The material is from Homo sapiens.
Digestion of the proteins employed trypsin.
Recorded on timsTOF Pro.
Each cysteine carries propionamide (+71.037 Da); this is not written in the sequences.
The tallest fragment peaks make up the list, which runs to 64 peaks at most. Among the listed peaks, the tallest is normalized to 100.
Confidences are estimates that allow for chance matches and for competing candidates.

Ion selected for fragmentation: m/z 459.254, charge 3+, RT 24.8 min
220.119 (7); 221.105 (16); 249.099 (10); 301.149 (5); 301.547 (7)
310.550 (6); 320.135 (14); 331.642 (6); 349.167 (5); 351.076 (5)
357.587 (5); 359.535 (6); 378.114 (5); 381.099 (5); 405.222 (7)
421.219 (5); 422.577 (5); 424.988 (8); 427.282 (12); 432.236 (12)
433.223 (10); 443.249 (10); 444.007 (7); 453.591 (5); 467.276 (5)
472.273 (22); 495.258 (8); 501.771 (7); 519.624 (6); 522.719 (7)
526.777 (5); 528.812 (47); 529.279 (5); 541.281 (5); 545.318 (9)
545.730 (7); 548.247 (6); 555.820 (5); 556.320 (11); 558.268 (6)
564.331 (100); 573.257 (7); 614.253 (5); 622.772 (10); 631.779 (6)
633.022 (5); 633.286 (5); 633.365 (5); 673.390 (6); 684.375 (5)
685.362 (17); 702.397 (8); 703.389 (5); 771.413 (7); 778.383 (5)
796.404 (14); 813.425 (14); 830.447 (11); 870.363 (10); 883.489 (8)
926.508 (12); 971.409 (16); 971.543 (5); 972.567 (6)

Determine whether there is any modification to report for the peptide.
Yes, it has cyclisation to pyroglutamate on the N-terminus.

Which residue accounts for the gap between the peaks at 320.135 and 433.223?
Gap: 113.088 | Match: leucine or isoleucine (L/I) | Residue mass: 113.084

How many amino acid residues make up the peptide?
It has 11 residues.

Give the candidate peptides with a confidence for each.
[-17.0265]-QHALLQEELRR (99%)

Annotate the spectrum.
564.331: y9^2; 528.812: y8^2; 472.273: y7^2; 685.362: y5-17; 221.105: a2; 320.135: b3; 813.425: y6-17; 427.282: y3-17; 926.508: y7-17; 830.447: y6; 556.320: y4-17; 433.223: b4; 249.099: b2; 702.397: y5; 405.222: a4; 555.820: y9-17^2; 684.375: y5-18; 529.279: b5-17

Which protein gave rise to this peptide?
Rho guanine nucleotide exchange factor 2 (ARHGEF2, Q92974), residues 810 to 820.

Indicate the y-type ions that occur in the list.
y5, y6, y7, y8 and y9.

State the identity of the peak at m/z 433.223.
m/z 433.223 is b4: the first 4 residues (QHAL), charge 1+.

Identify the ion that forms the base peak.
Assignment for m/z 564.331: y9^2, i.e. the last 9 residues (ALLQEELRR), charge 2+.